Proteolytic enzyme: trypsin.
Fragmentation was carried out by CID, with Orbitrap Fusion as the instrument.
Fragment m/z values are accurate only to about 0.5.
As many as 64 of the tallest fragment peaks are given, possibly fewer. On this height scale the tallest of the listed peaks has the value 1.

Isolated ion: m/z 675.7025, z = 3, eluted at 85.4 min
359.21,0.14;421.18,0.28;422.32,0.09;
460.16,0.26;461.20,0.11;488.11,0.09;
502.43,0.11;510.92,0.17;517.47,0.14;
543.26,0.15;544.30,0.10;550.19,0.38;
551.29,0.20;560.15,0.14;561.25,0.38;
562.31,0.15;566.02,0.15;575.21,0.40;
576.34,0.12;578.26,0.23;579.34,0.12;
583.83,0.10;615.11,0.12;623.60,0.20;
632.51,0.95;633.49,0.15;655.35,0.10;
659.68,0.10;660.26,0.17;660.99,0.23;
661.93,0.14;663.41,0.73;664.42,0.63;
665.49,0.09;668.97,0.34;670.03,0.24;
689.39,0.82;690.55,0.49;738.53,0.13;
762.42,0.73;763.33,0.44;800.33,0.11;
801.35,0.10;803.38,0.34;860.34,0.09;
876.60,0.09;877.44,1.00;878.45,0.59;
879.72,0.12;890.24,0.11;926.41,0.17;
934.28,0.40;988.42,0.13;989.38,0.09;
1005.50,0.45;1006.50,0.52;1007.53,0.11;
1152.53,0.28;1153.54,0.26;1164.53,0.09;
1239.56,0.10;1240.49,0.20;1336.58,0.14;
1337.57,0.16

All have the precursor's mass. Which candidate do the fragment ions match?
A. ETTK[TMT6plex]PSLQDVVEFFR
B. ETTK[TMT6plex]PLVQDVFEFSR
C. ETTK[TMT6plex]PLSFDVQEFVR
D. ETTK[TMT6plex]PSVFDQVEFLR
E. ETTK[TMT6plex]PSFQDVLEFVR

Answer: E (ETTK[TMT6plex]PSFQDVLEFVR).

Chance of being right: 0.99
Interpreted peaks:
421.18  y3
422.32  y3 isotope
510.92  b7++
550.19  y4
575.21  b8++
632.51  b9++
663.41  y5
668.97  y11++
689.39  b4
738.53  b11++
762.42  y6
763.33  y6 isotope
803.38  b12++
876.60  b13++
877.44  y7
878.45  y7 isotope
1005.50  y8
1152.53  y9
1153.54  y9 isotope
1239.56  y10
1336.58  y11